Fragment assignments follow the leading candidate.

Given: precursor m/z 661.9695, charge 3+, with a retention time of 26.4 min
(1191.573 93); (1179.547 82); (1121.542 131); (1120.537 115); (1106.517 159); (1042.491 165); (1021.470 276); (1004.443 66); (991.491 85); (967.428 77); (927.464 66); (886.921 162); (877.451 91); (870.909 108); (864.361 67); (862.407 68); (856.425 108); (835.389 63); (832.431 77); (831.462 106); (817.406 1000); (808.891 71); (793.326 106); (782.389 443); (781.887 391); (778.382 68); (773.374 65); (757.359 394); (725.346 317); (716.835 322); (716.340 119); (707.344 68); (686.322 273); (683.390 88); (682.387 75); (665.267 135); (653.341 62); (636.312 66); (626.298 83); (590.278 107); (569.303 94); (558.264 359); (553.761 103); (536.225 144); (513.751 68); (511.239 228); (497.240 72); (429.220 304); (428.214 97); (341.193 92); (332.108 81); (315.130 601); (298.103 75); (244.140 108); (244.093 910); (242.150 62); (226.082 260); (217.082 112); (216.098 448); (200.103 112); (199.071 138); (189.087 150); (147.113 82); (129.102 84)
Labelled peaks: none
Matches: unknown
Neutral mass: 1982.887 Da

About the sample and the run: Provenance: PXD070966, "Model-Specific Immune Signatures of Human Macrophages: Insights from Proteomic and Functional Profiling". Biological source: Homo sapiens. Cells lysed in RIPA buffer with protease and phosphatase inhibitors; 25 µg protein digested with the iST kit (trypsin, 2 h) on a PreON robot; label-free LC-MS/MS on an Orbitrap Exploris 480. Conditions of this sample: material: PBMC-derived macrophages; treatment: untreated; time: 48 h; medium: RPMI-1640 with 5% human serum and M-CSF. Cleavage enzyme: trypsin. Precursors were fragmented using HCD; instrument: Orbitrap Exploris 480.